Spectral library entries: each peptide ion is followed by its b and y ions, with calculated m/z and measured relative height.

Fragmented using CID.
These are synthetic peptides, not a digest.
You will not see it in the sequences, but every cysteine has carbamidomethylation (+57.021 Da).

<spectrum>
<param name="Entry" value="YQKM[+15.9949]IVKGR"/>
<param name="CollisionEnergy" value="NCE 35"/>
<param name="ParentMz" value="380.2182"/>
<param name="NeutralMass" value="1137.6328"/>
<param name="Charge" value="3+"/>
<mass_to_charge>180.621 230.156 232.140 284.133 286.698 292.129 340.675 360.235 424.263 454.257 459.304 488.292 719.423</mass_to_charge>
<i>12 4 6 2 6 14 8 43 100 4 6 22 2</i>
<annotation>"y3++" "y4++" "y2+" "b4++" "y5++" "b2+" "b5++" "y3+" "y7++" "b7++" "y4+" "y8++" "y6+"</annotation>
</spectrum>

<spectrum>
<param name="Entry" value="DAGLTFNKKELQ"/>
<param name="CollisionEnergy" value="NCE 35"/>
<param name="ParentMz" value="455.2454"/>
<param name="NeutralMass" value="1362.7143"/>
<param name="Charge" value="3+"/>
<mass_to_charge>147.076 187.071 244.093 357.177 380.222 504.280 517.298 552.788 560.822 589.332 609.330 624.851</mass_to_charge>
<i>3 11 3 2 2 27 2 4 25 100 20 11</i>
<annotation>"y1+" "b2+" "b3+" "b4+" "y6++" "y8++" "y4+" "b10++" "y9++" "y10++" "b11++" "y11++"</annotation>
</spectrum>

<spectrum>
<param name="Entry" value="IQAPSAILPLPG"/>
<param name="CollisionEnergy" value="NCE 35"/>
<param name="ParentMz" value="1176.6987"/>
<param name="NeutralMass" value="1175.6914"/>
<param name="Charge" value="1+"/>
<mass_to_charge>383.229 496.313 497.272 568.309 680.434 681.393 794.477 864.519 891.530 935.556 1004.614 1101.667</mass_to_charge>
<i>1 8 2 3 1 24 75 22 8 11 100 2</i>
<annotation>"y4+" "y5+" "b5+" "b6+" "y7+" "b7+" "b8+" "y9+" "b9+" "y10+" "b10+" "b11+"</annotation>
</spectrum>

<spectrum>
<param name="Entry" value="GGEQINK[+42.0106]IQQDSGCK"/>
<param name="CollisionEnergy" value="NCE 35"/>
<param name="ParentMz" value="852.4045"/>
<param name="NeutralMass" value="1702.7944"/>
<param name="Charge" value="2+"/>
<mass_to_charge>244.093 307.143 364.165 372.151 451.197 468.216 485.235 553.269 566.224 599.278 610.290 666.832 694.282 730.862 769.384 795.383 822.341 882.468 935.425 1010.527 1105.531 1138.585 1219.574 1253.612 1332.658 1340.644 1397.666 1557.696</mass_to_charge>
<i>1 3 7 5 21 5 12 1 27 6 1 2 39 12 28 3 100 40 66 22 33 15 82 16 16 7 2 7</i>
<annotation>"b3+" "y2+" "y3+" "b4+" "y4+" "y8++" "b5+" "y9++" "y5+" "b6+" "y10++" "y11++" "y6+" "y12++" "b7+" "y13++" "y7+" "b8+" "y8+" "b9+" "y9+" "b10+" "y10+" "b11+" "y11+" "b12+" "b13+" "b14+"</annotation>
</spectrum>

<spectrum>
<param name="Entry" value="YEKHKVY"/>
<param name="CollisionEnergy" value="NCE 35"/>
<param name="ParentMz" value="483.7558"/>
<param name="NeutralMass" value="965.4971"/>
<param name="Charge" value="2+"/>
<mass_to_charge>182.081 281.150 293.113 337.703 343.685 393.219 402.224 409.245 546.303 674.398 686.362 785.430</mass_to_charge>
<i>100 2 37 1 3 57 3 2 4 6 3 4</i>
<annotation>"y1+" "y2+" "b2+" "y5++" "b5++" "b6++" "y6++" "y3+" "y4+" "y5+" "b5+" "b6+"</annotation>
</spectrum>

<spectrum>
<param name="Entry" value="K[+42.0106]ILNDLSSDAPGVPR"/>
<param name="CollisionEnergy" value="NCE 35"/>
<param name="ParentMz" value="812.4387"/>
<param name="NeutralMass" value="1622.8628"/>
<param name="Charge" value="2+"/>
<mass_to_charge>272.172 284.197 371.240 397.281 428.262 511.324 514.767 525.314 596.352 598.812 614.302 626.351 627.322 670.844 711.378 725.383 727.386 739.435 798.410 826.467 885.442 913.499 998.527 1028.526 1099.563 1113.553 1196.616 1227.596 1253.637 1340.680 1352.706 1449.758</mass_to_charge>
<i>30 8 2 6 5 5 1 100 28 1 5 11 3 1 13 1 4 12 17 2 28 4 14 19 51 12 3 18 3 28 56 1</i>
<annotation>"y2+" "b2+" "y3+" "b3+" "y4+" "b4+" "b9++" "y5+" "y6+" "b11++" "y12++" "b5+" "b12++" "y13++" "y7+" "b14++" "y14++" "b6+" "y8+" "b7+" "y9+" "b8+" "y10+" "b9+" "b10+" "y11+" "b11+" "y12+" "b12+" "y13+" "b13+" "b14+"</annotation>
</spectrum>

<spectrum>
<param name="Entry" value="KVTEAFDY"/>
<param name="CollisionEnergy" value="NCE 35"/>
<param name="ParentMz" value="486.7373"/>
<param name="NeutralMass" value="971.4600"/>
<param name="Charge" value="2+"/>
<mass_to_charge>182.081 228.171 297.108 329.218 396.200 444.177 458.261 515.214 529.298 644.256 676.366 745.304 791.393</mass_to_charge>
<i>44 4 64 9 8 20 20 15 28 8 82 8 100</i>
<annotation>"y1+" "b2+" "y2+" "b3+" "b7++" "y3+" "b4+" "y4+" "b5+" "y5+" "b6+" "y6+" "b7+"</annotation>
</spectrum>

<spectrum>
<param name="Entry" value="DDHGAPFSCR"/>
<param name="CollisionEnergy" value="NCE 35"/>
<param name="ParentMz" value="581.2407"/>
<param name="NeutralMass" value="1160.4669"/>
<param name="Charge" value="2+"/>
<mass_to_charge>248.593 335.150 368.120 369.174 422.182 425.142 466.214 496.179 523.727 569.250 666.303 737.340 740.300 794.361</mass_to_charge>
<i>3 1 13 2 4 13 83 49 22 2 100 19 3 61</i>
<annotation>"b5++" "y2+" "b3+" "y6++" "y3+" "b4+" "y8++" "b5+" "y9++" "y4+" "y5+" "y6+" "b7+" "y7+"</annotation>
</spectrum>